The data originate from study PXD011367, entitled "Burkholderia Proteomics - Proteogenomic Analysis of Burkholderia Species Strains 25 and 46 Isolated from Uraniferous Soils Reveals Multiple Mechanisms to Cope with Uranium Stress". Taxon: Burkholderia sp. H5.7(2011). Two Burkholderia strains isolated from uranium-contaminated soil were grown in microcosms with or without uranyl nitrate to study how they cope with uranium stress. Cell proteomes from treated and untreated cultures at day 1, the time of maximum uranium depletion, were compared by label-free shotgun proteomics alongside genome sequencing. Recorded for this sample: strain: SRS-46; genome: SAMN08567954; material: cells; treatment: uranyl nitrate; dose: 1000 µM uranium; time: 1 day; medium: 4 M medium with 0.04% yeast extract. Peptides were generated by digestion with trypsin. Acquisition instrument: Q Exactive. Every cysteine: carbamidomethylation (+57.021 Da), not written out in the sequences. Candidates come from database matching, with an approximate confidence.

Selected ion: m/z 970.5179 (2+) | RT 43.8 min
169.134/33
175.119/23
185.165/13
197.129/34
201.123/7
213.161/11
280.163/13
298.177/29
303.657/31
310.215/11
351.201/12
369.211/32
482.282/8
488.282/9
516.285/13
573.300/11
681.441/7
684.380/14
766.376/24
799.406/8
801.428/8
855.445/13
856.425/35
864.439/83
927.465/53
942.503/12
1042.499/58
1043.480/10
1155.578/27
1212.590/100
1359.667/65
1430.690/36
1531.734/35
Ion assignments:
- y1 +R, 175.12
- y4 +LGH, 482.28
- y6 +TT, 684.38
- y7 +D, 799.41
- y8 +G, 856.43
- y9 +A, 927.47
- y10 +D, 1042.50
- y11 +I, 1155.58
- y12 +G, 1212.59
- y13 +F, 1359.67
- y14 +A, 1430.69
- y15 +T, 1531.73
- y15 2+, 766.38
- y17 2+ +PV, 864.44
- b2 +IV, 213.16
- b3 +P, 310.22
- y17-H2O 2+, 855.45
- a2, 185.17
- internal VP-CO, 169.13
- internal VP, 197.13
- internal VT, 201.12
- internal PVT-H2O, 280.16
- internal PVT, 298.18
- internal PVTA, 369.21
- internal PVTAF, 516.29
- internal PVTAFG, 573.30
ID: IVPVTAFGIDAGDTTLGHR, 99%
PTMs: none; Chemical formula: C86H138N24O27; Error: +2.5 ppm; Backbone bonds with an ion: 14 of 18; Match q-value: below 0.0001; Residues the ladder does not order: I1-V2, L16-H18